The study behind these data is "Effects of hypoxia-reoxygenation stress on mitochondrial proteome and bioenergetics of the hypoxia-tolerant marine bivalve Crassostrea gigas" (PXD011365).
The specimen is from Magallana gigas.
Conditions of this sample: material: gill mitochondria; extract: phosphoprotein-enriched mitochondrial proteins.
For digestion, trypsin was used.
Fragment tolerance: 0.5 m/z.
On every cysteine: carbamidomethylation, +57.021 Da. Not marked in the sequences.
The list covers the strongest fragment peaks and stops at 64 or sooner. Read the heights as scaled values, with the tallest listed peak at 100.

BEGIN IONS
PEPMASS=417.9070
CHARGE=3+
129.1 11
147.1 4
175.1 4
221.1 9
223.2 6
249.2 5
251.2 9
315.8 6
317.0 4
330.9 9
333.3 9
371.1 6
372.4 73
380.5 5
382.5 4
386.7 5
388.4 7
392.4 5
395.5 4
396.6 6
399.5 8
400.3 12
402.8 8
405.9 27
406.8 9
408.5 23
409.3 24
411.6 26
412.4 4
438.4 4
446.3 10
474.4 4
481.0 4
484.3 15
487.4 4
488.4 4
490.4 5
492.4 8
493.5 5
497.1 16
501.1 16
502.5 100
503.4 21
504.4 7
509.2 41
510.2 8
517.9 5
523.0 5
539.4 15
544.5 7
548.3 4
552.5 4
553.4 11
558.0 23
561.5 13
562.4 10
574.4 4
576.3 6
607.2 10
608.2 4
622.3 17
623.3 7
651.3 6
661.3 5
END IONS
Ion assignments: {"y1": 147.1, "y6": 502.5, "y7++": 315.8, "y8++": 372.4, "y10++": 501.1, "y11++": 558.0, "b2": 251.2, "b4": 509.2, "b5": 622.3, "b10++": 517.9, "b11++": 553.4, "y1-H2O": 129.1, "y6 iso1": 503.4, "b4 iso1": 510.2, "b5 iso1": 623.3}
Best hit: HIEELKGGGLAK
Confidence: 99%
Modified residues: none
Calculated mass: 1250.6983 Da
Precursor error: +0.7 ppm
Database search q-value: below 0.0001
Order not fixed by the main ion series: G7-L10